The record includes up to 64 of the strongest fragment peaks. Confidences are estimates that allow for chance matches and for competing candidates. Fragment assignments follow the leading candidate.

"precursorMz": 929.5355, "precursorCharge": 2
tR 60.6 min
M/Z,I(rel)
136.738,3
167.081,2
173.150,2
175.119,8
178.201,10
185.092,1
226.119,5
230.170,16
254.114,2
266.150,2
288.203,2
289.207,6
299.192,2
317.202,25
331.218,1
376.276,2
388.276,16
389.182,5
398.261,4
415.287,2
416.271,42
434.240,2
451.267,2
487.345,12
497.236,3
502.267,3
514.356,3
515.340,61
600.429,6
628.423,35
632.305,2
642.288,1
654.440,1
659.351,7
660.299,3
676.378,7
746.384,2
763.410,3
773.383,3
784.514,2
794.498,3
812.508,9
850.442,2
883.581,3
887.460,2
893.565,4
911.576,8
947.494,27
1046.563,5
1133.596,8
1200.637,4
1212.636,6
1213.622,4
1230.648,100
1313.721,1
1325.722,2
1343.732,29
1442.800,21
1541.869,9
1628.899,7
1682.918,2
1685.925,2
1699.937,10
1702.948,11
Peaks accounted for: 175.119 [y1]; 288.203 [y2]; 451.267 [y3]; 676.378 [y5]; 763.410 [y6]; 850.442 [y7]; 947.494 [y8]; 1046.563 [y9]; 1133.596 [y10]; 1230.648 [y11]; 1343.732 [y12]; 1442.800 [y13]; 1541.869 [y14]; 317.202 [b1]; 416.271 [b2]; 515.340 [b3]; 628.423 [b4]; 812.508 [b6]; 911.576 [b7]; 434.240 [y3-NH3]; 659.351 [y5-NH3]; 746.384 [y6-NH3]; 1212.636 [y11-H2O]; 1213.622 [y11-NH3]; 1325.722 [y12-H2O]; 398.261 [b2-H2O]; 794.498 [b6-H2O]; 893.565 [b7-H2O]; 289.207 [a1]; 388.276 [a2]; 487.345 [a3]; 600.429 [a4]; 784.514 [a6]; 883.581 [a7]; 167.081 [PS-H2O internal]; 185.092 [PS internal]; 226.119 [PQ internal]; 389.182 [PQY internal]; 497.236 [PSSPQ internal]; 502.267 [PQYI internal]; 660.299 [PSSPQY internal]; 230.170 [cleaved tag]
Candidates: {"(tmt)-SVVLPSVPSSPQYIR": 0.99}
Precursor mass error: +0.1 ppm
Intensity explained: 87%
Neutral mass: 1857.056 Da
Order taken from the database: P11-Q12

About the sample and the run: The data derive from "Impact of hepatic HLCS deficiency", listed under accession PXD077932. The sample originates from Mus musculus. Recorded for this sample: run type: fraction series; material: liver; genotype: Hlcs floxed; time: 24 h fasted; tmt mix: eGFP-injected control and iCre-injected Hlcs liver knockout; fraction: 8. Digested with trypsin. Instrument: Orbitrap Fusion Lumos, HCD.